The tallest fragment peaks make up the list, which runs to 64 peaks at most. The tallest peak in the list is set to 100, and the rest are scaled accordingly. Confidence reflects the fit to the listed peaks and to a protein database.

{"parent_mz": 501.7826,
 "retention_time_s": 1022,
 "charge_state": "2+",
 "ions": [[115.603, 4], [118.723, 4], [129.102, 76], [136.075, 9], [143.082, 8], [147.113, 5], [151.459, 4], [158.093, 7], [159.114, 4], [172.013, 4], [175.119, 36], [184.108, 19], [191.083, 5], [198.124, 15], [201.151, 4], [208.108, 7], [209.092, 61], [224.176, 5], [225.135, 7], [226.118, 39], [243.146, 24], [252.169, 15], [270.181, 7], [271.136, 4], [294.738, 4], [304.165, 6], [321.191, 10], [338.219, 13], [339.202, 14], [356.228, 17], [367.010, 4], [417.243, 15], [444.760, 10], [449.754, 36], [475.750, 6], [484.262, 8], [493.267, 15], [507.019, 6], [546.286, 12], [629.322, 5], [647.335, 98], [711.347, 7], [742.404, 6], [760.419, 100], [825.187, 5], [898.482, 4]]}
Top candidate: NKLTELER, probability 0.99
Molecular formula: C42H75N13O15 | Calculated mass: 1001.5506 Da | Mass error: +0.1 ppm | Matched intensity: 55% | Cleavages seen: 7 of 7 | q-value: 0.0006
Assigned peaks:
ion	m/z
y1-NH3	158.09
y1	175.12
b2-H2O	225.14
b2-NH3	226.12
b2	243.15
y2	304.17
b3-H2O	338.22
b3-NH3	339.20
b3	356.23
y3	417.24
y7++	444.76
precursor-NH3++	493.27
y4	546.29
y5-H2O	629.32
y5	647.34
y6-H2O	742.40
y6	760.42

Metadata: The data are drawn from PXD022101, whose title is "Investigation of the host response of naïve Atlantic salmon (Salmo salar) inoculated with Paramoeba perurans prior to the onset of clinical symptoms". Organism of origin: Salmo salar. Recorded for this sample: material: blood serum. Digestion: trypsin. These are HCD spectra acquired on Q Exactive.